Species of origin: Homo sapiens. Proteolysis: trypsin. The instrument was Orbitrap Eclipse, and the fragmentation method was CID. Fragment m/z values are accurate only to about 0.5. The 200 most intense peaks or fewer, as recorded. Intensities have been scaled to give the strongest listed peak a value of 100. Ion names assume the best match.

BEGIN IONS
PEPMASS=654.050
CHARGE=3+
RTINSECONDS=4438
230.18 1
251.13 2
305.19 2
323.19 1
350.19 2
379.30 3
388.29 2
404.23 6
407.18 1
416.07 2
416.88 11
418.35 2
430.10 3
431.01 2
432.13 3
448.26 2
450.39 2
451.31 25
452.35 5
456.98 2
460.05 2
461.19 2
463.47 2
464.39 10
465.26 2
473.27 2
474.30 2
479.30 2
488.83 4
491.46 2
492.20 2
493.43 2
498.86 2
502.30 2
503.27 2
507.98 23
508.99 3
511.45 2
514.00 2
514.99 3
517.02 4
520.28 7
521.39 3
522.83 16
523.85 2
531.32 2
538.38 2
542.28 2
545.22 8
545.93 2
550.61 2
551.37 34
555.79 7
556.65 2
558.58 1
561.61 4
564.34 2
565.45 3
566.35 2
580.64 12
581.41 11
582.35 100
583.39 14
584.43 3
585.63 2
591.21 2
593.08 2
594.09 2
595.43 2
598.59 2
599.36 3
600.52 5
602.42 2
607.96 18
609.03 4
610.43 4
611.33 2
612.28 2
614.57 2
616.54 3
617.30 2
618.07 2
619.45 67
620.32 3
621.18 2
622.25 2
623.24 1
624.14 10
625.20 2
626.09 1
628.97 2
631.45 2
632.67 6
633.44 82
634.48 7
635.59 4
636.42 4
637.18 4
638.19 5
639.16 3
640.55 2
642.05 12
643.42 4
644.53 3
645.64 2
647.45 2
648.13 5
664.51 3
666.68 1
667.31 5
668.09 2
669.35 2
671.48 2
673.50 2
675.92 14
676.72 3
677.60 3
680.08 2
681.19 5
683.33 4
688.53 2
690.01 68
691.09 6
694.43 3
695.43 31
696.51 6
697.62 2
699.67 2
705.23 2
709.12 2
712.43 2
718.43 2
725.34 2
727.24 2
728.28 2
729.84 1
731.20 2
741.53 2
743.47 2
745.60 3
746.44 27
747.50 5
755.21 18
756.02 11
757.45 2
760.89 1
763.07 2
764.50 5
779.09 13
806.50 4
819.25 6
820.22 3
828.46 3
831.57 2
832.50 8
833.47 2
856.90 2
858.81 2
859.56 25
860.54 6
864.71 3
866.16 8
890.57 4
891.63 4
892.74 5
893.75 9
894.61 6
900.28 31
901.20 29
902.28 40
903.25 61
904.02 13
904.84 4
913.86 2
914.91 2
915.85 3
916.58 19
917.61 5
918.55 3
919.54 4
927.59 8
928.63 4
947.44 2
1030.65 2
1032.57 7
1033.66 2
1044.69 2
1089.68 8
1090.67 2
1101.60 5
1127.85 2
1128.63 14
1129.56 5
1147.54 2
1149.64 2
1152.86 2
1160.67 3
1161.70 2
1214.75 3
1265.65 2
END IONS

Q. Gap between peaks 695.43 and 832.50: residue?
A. The gap equals 137.07 and corresponds to histidine (H), which has a residue mass of 137.06.

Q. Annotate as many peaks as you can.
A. 404.23 (b1), 416.88 (y4^2), 451.31 (y1), 452.35 (y1+i), 522.83 (y6^2), 551.37 (y7^2), 582.35 (y2), 583.39 (y2+i), 607.96 (y8^2), 619.45 (a3), 633.44 (b9^2), 647.45 (b3), 690.01 (b10^2), 695.43 (y3), 696.51 (y3+i), 746.44 (b4), 747.50 (b4+i), 755.21 (b11^2), 779.09 (y11^2), 832.50 (y4), 833.47 (y4+i), 859.56 (b5), 860.54 (b5+i), 916.58 (b6), 917.61 (b6+i), 947.44 (y5), 1101.60 (y7), 1128.63 (b8), 1129.56 (b8+i), 1214.75 (y8)

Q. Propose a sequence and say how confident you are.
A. [+304.2071]-VGWVLGPDHIMK[+304.2071] (99%)

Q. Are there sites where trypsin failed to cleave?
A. None present.

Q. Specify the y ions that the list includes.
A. y1, y2, y3, y4, y5, y6, y7, y8 and y11.

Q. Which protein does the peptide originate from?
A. Kynurenine--oxoglutarate transaminase 1 (KYAT1, Q16773), residues 256 to 267.